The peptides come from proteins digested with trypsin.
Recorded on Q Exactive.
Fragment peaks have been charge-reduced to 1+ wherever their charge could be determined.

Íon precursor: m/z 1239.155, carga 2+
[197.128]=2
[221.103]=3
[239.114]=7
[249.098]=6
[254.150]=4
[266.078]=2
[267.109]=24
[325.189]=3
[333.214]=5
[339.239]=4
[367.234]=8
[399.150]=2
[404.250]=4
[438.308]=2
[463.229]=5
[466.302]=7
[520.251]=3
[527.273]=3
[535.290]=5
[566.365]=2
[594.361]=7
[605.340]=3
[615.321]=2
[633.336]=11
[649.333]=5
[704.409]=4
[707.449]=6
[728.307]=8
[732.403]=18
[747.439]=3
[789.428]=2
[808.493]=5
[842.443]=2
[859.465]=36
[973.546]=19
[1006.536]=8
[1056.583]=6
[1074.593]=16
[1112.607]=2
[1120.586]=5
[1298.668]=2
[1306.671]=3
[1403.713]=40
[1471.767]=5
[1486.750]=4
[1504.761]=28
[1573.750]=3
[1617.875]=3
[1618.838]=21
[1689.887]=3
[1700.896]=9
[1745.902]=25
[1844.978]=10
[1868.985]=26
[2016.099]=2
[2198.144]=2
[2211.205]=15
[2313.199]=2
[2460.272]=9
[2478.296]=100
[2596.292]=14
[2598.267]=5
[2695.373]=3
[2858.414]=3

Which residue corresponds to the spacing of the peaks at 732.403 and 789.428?
Measured gap 57.025 versus residue mass 57.021: a match to glycine (G).

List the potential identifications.
1. HEPVGLVGAITPWNFPLNMASVK, very strong, 99%

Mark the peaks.
333.214 y3
404.250 y4
535.290 y5
649.333 y6
859.465 y8
1006.536 y9
1120.586 y10
1306.671 y11
1403.713 y12
1504.761 y13
1745.902 y16
1844.978 y17
2211.205 y21
267.109 b2
463.229 b4
520.251 b5
633.336 b6
732.403 b7
789.428 b8
973.546 b10
1074.593 b11
1471.767 b14
1618.838 b15
1486.750 y13-H2O
249.098 b2-H2O
615.321 b6-H2O
1056.583 b11-H2O
2313.199 b22-H2O
239.114 a2
605.340 a6
704.409 a7
197.128 internal PV
254.150 internal PVG
325.189 internal PLN
367.234 internal PVGL
466.302 internal PVGLV